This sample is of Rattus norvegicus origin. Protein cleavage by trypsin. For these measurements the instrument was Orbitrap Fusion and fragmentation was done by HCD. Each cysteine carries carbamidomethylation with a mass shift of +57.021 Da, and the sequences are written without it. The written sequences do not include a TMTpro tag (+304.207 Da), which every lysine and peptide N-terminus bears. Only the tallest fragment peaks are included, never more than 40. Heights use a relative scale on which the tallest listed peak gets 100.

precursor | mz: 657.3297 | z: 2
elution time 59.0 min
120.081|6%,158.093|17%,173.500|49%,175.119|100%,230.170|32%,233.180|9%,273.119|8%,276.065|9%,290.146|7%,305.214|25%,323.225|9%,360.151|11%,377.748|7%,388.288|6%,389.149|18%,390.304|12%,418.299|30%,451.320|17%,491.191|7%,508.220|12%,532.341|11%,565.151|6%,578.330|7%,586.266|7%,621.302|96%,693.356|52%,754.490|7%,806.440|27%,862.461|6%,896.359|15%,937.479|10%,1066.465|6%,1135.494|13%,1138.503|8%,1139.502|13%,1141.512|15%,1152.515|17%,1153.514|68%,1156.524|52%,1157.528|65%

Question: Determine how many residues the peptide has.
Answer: It has 8 residues.

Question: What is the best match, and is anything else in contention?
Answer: ICDLMSDR, probability 99%

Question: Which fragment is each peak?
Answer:
mz,ion
158.09,y1-NH3
175.12,y1
273.12,y2-NH3
276.07,internal CD
290.15,y2
305.21,tag ion
360.15,y3-NH3
389.15,internal CDL
390.30,a1
418.30,b1
491.19,y4-NH3
508.22,y4
578.33,b2
621.30,y5
693.36,b3
806.44,b4
896.36,y7
937.48,b5

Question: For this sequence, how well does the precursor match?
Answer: The calculated value is m/z 657.3293, and the resulting error is +0.6 ppm.

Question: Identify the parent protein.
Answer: Glutamate receptor ionotropic, NMDA 2B (Grin2b, Q00960), residues 85 to 92.

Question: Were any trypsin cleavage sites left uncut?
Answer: Zero missed sites.

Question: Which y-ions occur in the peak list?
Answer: y1, y2, y4, y5 and y7.